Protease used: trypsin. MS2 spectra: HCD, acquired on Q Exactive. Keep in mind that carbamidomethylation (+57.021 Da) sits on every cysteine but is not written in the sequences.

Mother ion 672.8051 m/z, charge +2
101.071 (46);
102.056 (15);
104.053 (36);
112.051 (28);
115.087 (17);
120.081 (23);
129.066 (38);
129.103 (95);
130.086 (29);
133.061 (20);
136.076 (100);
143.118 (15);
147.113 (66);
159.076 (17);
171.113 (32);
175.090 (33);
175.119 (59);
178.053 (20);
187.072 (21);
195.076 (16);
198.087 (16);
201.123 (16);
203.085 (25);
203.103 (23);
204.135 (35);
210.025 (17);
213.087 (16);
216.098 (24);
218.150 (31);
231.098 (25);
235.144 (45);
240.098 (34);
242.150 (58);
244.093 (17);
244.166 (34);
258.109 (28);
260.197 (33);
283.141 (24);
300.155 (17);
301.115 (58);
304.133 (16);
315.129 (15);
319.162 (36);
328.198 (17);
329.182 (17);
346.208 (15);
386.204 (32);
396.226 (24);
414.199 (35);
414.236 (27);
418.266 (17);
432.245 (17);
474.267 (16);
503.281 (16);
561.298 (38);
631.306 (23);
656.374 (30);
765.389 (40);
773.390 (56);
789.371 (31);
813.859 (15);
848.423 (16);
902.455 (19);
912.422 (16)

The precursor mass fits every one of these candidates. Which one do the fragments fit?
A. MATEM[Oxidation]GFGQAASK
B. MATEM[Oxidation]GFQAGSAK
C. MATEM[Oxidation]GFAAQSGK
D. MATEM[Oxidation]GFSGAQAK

D; MATEM[Oxidation]GFSGAQAK.

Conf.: confident, 99%
Assignments: y1-H2O (129.10) | y1 (147.11) | imm(Q) (101.07) | y8 (765.39) | y6 (561.30) | imm(M) (104.05) | a2 (175.09) | y2 (218.15) | y1-NH3 (130.09) | b2 (203.09) | int(SGA) (216.10) | imm(F) (120.08) | y3-NH3 (329.18) | y3-H2O (328.20) | y2-NH3 (201.12) | y5 (474.27) | y9-CH4SO (848.42) | y9 (912.42) | int(SGA-H2O) (198.09) | b3 (304.13) | imm(E) (102.06) | y3 (346.21)